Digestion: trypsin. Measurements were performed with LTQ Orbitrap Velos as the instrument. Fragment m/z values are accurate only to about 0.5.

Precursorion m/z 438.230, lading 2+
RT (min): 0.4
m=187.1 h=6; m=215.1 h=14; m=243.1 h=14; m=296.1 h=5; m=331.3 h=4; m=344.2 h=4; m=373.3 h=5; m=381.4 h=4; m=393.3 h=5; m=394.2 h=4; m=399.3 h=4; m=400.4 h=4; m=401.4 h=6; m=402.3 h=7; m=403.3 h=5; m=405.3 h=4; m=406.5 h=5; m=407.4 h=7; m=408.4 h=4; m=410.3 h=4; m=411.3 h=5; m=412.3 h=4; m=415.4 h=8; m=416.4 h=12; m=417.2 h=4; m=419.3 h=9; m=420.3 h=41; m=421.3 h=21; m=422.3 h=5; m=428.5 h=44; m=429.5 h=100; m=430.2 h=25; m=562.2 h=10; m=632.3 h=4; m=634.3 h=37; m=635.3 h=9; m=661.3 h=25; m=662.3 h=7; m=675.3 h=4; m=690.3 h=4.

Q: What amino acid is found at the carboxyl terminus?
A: Arginine, symbol R.

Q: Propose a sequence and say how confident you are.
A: LTVNDSAR - probable, 90%

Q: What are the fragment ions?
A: 562.2 -> y5, 661.3 -> y6, 215.1 -> b2, 296.1 -> b3-H2O, 410.3 -> b4-H2O, 411.3 -> b4-NH3, 187.1 -> a2, 429.5 -> precursor-H2O²⁺, 662.3 -> y6+i

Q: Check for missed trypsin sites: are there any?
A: The peptide contains none.